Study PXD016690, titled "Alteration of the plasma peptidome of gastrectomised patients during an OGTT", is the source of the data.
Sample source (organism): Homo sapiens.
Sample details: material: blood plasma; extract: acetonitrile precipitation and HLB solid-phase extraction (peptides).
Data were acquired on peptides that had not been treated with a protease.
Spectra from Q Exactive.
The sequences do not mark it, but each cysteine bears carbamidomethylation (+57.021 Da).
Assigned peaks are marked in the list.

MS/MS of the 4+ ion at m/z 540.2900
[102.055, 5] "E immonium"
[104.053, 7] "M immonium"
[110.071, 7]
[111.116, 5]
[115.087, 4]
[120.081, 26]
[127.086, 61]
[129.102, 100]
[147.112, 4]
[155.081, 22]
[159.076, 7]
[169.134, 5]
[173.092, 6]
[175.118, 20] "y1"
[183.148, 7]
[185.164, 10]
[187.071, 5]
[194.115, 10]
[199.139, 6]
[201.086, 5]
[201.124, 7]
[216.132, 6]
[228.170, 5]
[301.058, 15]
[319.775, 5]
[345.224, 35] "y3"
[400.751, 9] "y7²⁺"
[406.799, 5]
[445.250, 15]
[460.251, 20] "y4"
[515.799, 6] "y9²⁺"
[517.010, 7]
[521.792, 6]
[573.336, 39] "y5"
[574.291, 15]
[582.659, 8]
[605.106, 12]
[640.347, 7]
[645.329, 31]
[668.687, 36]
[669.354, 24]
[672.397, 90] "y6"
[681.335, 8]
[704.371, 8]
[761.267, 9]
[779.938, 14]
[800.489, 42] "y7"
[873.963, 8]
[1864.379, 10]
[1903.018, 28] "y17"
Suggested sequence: PTGTGESKCPLMVKVLDAVR, 0.90
PTMs: only the fixed ones | Precursor mass error: +1.1 ppm | Cleavages seen: 8 of 19 | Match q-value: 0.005 | Observed mass: 2157.131 Da | Stretches of unproven order: P1-G3, T4-L11, M12-V13, A18-V19